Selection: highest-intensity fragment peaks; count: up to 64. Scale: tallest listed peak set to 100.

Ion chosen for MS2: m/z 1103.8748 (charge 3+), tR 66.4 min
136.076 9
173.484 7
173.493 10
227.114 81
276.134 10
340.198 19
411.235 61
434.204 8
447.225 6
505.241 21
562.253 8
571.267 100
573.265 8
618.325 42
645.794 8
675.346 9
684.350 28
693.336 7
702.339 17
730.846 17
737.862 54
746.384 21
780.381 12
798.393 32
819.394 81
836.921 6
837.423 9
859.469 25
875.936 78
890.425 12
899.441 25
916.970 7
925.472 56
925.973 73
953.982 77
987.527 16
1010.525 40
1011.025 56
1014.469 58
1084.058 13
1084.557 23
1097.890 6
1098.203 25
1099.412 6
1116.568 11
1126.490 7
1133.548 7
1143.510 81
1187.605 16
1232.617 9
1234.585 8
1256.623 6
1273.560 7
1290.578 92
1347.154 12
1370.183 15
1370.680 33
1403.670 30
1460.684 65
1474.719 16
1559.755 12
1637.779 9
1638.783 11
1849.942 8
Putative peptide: FQSAAIGALQEASEAYLVGLFEDTNLC(cam)AIHA, probability 99%
Elemental formula: C147H225N37O48S
Calculated mass: 3308.6023 Da
Intensity explained: 60%
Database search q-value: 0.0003
Observed mass: 3308.603 Da
Peak assignments:
y2: 227.114
y3: 340.198
y4: 411.235
y5: 571.267
y6: 684.350
y7: 798.393
y8: 899.441
y9: 1014.469
y10: 1143.510
y11: 1290.578
y11^2+: 645.794
y12^2+: 702.339
y13: 1460.684
y13^2+: 730.846
y14: 1559.755
y14^2+: 780.381
y15^2+: 836.921
b2: 276.134
b4: 434.204
b5: 505.241
b6: 618.325
b7: 675.346
b8: 746.384
b9: 859.469
b10: 987.527
b11: 1116.568
b12: 1187.605
b14: 1403.670
b15: 1474.719
b16: 1637.779
b18: 1849.942
y10-17: 1126.490
y11-17: 1273.560
y12-18^2+: 693.336
b13-18: 1256.623
prec-17^3+: 1098.203
int GLFE: 447.225
Y immonium: 136.076
y15^2+ isotope: 837.423
b16 isotope: 1638.783

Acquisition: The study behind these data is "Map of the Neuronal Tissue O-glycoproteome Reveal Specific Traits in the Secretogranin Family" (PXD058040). The sample under study is from Homo sapiens. The study maps GalNAc-type O-glycosylation and glycosaminoglycan (GAG) attachment sites on neuronal proteins. These runs analyse GAG-glycopeptides from the secretome of wild-type SH-SY5Y neuroblastoma cells, used to identify GAG attachment sites, for example on Chromogranin A. Sample details: strain: SH-SY5Y; material: conditioned culture medium (secretome); genotype: wild type; medium: serum-free RPMI. The enzyme used for digestion was trypsin. Acquisition: HCD on Orbitrap Fusion.